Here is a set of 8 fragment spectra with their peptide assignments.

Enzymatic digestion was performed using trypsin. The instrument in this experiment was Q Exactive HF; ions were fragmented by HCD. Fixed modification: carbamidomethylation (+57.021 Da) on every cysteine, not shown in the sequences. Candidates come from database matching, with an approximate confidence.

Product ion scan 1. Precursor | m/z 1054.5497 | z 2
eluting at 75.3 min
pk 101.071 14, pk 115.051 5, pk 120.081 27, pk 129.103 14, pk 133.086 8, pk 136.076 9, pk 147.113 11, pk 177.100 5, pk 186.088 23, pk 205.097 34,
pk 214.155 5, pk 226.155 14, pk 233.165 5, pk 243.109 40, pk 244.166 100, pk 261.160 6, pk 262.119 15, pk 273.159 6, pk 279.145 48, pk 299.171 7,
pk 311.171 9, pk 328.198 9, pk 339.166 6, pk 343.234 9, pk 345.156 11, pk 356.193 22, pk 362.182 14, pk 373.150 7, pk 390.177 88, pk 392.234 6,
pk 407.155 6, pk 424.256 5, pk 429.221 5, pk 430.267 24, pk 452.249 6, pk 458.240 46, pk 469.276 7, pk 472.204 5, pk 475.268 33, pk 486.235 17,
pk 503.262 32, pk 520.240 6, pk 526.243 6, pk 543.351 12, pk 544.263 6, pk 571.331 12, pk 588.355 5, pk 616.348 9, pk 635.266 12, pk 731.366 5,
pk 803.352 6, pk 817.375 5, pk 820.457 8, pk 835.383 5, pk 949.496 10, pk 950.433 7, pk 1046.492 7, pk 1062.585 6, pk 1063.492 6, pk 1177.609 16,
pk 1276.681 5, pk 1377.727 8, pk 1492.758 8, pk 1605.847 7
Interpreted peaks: 101.071 (immonium Q), 115.051 (int(GG)), 120.081 (immonium F), 129.103 (y(1)-18), 136.076 (immonium Y), 147.113 (y(1)), 177.100 (a(2)), 186.088 (int(GQ)), 205.097 (b(2)), 226.155 (y(2)-18), 243.109 (int(GGQ)), 244.166 (y(2)), 262.119 (b(3)), 299.171 (int(GQI)), 343.234 (y(3)), 356.193 (int(GGQI)), 362.182 (a(4)), 373.150 (b(4)-17), 390.177 (b(4)), 407.155 (int(ENY)), 430.267 (y(4)), 472.204 (int(DIEN)), 475.268 (a(5)), 486.235 (b(5)-17), 503.262 (b(5)), 520.240 (int(IENY)), 543.351 (y(5)), 588.355 (a(6)), 616.348 (b(6)), 820.457 (y(7)), 949.496 (y(8)), 1062.585 (y(9)), 1177.609 (y(10)), 1276.681 (y(11)), 1377.727 (y(12)), 1492.758 (y(13)), 1605.847 (y(14))
Top candidate: FGGQILDTVDIENYISVPK [very high]
Molecular formula: C96H150N22O31; Monoisotopic mass: 2107.0837 Da; Intensity explained: 72%

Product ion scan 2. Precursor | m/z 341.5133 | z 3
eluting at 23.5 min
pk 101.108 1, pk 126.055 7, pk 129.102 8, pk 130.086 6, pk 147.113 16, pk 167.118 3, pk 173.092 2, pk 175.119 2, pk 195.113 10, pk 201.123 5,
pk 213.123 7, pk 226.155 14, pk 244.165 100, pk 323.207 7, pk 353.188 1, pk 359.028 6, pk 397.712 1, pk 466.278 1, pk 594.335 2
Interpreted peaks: 101.108 (immonium K), 175.119 (y(1)), 201.123 (a(2)), 353.188 (y(5)-18^2), 397.712 (y(6)^2), 466.278 (y(3)), 594.335 (y(4))
Top candidate: DIAEQYKR [high]
Molecular formula: C44H71N13O15; Monoisotopic mass: 1021.5193 Da; Intensity explained: 7%

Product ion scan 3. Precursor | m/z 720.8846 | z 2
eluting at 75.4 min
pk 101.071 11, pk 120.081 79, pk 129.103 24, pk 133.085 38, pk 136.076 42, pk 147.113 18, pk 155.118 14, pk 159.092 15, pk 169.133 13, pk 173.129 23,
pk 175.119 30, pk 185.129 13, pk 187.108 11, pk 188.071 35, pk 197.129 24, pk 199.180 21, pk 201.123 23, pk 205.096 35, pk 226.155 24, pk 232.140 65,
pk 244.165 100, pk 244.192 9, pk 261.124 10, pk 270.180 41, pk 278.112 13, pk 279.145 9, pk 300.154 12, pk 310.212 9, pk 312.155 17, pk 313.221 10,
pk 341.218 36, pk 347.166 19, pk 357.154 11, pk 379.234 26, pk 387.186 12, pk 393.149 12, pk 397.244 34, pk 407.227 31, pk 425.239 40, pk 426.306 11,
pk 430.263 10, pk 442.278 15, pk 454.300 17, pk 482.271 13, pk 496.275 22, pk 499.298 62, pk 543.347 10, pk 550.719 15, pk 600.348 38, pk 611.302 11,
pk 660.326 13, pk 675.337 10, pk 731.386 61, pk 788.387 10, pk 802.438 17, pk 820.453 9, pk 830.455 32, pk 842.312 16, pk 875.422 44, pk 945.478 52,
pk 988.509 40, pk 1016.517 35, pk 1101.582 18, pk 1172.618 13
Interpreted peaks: 101.071 (immonium Q), 175.119 (y(1)), 197.129 (a(2)), 300.154 (int(IAD)), 312.155 (b(3)), 387.186 (int(SIAD)), 397.244 (a(4)), 407.227 (b(4)-18), 425.239 (b(4)), 482.271 (y(5)-17), 496.275 (b(5)), 499.298 (y(5)), 600.348 (y(6)), 611.302 (b(6)), 731.386 (y(7)), 830.455 (y(8)), 945.478 (y(9)), 1016.517 (y(10))
Top candidate: [-17.0265]-QLSIADVMTPGGIR [high]
Molecular formula: C62H105N17O20S; Monoisotopic mass: 1439.7442 Da; Intensity explained: 34%

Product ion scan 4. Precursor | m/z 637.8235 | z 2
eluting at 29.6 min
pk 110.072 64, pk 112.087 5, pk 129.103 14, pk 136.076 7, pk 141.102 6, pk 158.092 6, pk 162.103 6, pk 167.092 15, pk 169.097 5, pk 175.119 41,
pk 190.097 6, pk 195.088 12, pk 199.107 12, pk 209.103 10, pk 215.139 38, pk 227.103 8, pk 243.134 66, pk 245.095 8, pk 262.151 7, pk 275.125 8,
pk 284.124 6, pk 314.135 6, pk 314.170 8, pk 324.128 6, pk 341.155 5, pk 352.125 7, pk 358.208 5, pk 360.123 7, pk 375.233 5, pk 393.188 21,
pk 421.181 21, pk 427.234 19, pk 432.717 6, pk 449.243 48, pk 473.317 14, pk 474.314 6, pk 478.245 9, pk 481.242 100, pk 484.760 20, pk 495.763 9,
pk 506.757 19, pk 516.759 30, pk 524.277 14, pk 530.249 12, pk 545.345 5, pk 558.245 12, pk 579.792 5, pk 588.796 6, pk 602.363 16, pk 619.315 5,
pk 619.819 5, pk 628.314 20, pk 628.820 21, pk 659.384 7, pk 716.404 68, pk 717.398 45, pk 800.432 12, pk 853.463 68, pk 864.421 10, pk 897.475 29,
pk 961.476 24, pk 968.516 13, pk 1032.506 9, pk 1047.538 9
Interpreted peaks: 112.087 (immonium R-17), 158.092 (y(1)-17), 175.119 (y(1)), 215.139 (a(2)), 243.134 (b(2)), 314.170 (b(3)), 360.123 (int(PM[+15.9949]D)), 432.717 (y(7)^2), 449.243 (y(8)-64^2), 473.317 (y(4)), 481.242 (y(8)^2), 484.760 (y(9)-64^2), 516.759 (y(9)^2), 602.363 (y(5)), 628.820 (precursor-18^2), 717.398 (y(6)), 864.421 (y(7)), 897.475 (y(8)-64), 961.476 (y(8)), 968.516 (y(9)-64), 1032.506 (y(9))
Top candidate: IEAPM[+15.9949]DEGLKR [very high]
Molecular formula: C53H91N15O19S; Monoisotopic mass: 1273.6336 Da; Intensity explained: 49%

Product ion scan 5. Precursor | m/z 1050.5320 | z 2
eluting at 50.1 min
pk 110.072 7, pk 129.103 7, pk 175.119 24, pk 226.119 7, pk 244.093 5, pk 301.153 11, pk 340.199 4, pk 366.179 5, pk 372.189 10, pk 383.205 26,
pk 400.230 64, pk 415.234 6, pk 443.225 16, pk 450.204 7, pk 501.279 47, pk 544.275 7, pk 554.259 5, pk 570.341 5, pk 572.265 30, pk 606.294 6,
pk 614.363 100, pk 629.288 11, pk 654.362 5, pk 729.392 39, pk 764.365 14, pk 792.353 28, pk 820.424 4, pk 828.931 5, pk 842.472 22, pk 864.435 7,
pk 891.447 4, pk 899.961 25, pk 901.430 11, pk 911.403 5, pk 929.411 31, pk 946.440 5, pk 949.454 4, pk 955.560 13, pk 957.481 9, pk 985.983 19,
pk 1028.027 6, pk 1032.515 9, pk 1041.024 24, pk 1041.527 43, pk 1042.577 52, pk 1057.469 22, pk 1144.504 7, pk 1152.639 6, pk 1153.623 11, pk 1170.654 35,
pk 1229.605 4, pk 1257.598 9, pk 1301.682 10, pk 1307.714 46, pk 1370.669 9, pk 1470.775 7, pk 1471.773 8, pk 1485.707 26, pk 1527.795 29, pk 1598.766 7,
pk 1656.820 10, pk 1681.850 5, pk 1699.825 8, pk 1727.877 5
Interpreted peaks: 110.072 (immonium H), 175.119 (y(1)), 226.119 (int(PQ)), 244.093 (int(GDA)), 301.153 (b(3)), 372.189 (b(4)), 383.205 (y(3)-17), 400.230 (y(3)), 443.225 (b(5)), 501.279 (y(4)), 544.275 (a(6)), 554.259 (b(6)-18), 572.265 (b(6)), 614.363 (y(5)), 629.288 (b(7)), 654.362 (y(11)^2), 729.392 (y(6)), 792.353 (b(8)), 828.931 (y(14)^2), 842.472 (y(7)), 864.435 (y(15)^2), 891.447 (y(16)-17^2), 899.961 (y(16)^2), 911.403 (b(9)-18), 929.411 (b(9)), 955.560 (y(8)), 957.481 (y(17)^2), 985.983 (y(18)^2), 1041.024 (precursor-18^2), 1041.527 (precursor-17^2), 1042.577 (y(9)), 1057.469 (b(10)), 1144.504 (b(11)), 1152.639 (y(10)-18), 1153.623 (y(10)-17), 1170.654 (y(10)), 1257.598 (b(12)), 1307.714 (y(11)), 1370.669 (b(13)), 1470.775 (y(12)), 1471.773 (y(12)+i), 1485.707 (b(14)), 1527.795 (y(13)), 1598.766 (b(15)), 1656.820 (y(14)), 1699.825 (b(16)), 1727.877 (y(15))
Top candidate: KGDAAEGYHQSLIDITPQR isolated at M+1 [high]
Molecular formula: C90H143N27O31; Monoisotopic mass: 2098.0443 Da; Intensity explained: 89%

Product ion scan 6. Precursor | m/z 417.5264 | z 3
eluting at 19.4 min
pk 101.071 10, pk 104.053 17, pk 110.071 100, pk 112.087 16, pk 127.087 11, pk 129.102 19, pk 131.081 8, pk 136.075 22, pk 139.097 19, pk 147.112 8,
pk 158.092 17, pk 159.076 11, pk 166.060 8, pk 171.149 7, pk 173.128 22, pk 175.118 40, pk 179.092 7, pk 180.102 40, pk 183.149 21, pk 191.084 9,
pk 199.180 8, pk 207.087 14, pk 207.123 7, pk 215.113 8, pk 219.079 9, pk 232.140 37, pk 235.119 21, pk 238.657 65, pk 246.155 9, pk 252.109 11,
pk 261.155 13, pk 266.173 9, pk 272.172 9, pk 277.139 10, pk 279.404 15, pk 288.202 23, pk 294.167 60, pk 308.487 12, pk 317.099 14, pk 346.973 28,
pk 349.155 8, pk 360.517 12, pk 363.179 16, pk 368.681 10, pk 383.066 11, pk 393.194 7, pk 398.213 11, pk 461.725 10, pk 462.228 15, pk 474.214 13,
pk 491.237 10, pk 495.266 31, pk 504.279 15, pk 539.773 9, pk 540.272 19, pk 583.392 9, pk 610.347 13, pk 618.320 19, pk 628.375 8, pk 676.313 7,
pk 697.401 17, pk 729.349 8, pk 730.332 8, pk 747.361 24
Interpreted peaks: 104.053 (immonium M), 110.071 (immonium H), 129.102 (y(1)-18), 131.081 (y(2)^2), 136.075 (immonium Y), 147.112 (y(1)), 261.155 (y(2)), 398.213 (y(3)), 495.266 (y(4))
Top candidate: IM[+15.9949]ANYM[+15.9949]PHNK [high]
Molecular formula: C53H83N15O16S2; Monoisotopic mass: 1249.5584 Da; Intensity explained: 21%

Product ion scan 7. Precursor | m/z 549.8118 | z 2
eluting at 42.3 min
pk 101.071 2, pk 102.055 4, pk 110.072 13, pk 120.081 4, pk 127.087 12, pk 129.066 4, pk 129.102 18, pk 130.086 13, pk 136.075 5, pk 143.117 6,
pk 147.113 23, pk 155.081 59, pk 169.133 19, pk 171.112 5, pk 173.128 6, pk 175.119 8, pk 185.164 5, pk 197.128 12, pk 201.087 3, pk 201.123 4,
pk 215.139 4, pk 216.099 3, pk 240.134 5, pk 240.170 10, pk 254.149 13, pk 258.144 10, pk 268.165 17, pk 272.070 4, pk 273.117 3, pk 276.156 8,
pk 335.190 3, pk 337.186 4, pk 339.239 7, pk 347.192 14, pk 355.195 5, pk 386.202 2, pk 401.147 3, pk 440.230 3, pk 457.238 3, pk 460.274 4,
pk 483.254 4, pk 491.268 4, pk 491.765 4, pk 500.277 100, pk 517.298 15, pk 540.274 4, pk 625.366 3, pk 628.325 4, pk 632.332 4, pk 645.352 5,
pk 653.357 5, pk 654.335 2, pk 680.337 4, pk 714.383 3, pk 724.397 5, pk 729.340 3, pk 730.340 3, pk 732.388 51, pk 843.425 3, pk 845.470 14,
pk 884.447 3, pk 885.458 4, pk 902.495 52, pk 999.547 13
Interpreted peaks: 101.071 (immonium Q), 102.055 (immonium E), 127.087 (int(PG-28)), 129.102 (y(1)-18), 130.086 (y(1)-17), 143.117 (int(GI-28)), 147.113 (y(1)), 155.081 (int(PG)), 169.133 (a(2)), 171.112 (int(GI)), 173.128 (int(IS-28)), 197.128 (b(2)), 201.087 (int(AE)), 201.123 (int(IS)), 216.099 (int(SQ)), 254.149 (b(3)), 258.144 (y(2)-18), 268.165 (int(PGI)), 273.117 (int(SQG)), 276.156 (y(2)), 347.192 (y(3)), 355.195 (int(PGIS)), 386.202 (int(GISQ)), 460.274 (y(4)), 483.254 (int(PGISQ)), 491.268 (y(10)-18^2), 491.765 (y(10)-17^2), 500.277 (y(10)^2), 517.298 (y(5)), 540.274 (int(PGISQG)), 628.325 (y(6)-17), 645.352 (y(6)), 714.383 (y(7)-18), 732.388 (y(7)), 845.470 (y(8)), 902.495 (y(9)), 999.547 (y(10))
Top candidate: VPGISQGLAEK [very high]
Molecular formula: C48H83N13O16; Monoisotopic mass: 1097.6081 Da; Intensity explained: 81%

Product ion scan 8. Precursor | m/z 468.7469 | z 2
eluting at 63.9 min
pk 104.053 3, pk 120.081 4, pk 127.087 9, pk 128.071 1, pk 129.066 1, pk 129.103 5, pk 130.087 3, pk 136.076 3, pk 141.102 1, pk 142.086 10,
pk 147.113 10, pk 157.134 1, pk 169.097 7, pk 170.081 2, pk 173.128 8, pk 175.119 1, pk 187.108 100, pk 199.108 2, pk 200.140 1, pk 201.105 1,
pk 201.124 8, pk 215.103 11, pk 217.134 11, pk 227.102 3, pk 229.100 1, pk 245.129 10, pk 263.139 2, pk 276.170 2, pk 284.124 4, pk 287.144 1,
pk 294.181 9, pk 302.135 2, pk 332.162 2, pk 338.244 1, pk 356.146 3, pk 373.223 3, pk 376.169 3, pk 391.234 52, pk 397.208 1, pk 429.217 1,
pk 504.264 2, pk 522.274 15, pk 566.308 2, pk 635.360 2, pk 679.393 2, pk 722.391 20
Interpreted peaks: 104.053 (immonium M), 120.081 (immonium F), 129.103 (y(1)-18), 130.087 (y(1)-17), 147.113 (y(1)), 173.128 (int(SI-28)), 187.108 (a(2)), 201.105 (int(MP-28)), 201.124 (int(SI)), 215.103 (b(2)), 217.134 (int(PF-28)), 229.100 (int(MP)), 245.129 (int(PF)), 276.170 (y(2)-18), 284.124 (b(3)-18), 294.181 (y(2)), 302.135 (b(3)), 332.162 (int(SIM)), 373.223 (y(3)-18), 376.169 (int(MPF)), 391.234 (y(3)), 397.208 (b(4)-18), 429.217 (int(SIMP)), 504.264 (y(4)-18), 522.274 (y(4)), 635.360 (y(5)), 722.391 (y(6))
Top candidate: DVSIMPFK [very high]
Molecular formula: C43H69N9O12S; Monoisotopic mass: 935.4786 Da; Intensity explained: 84%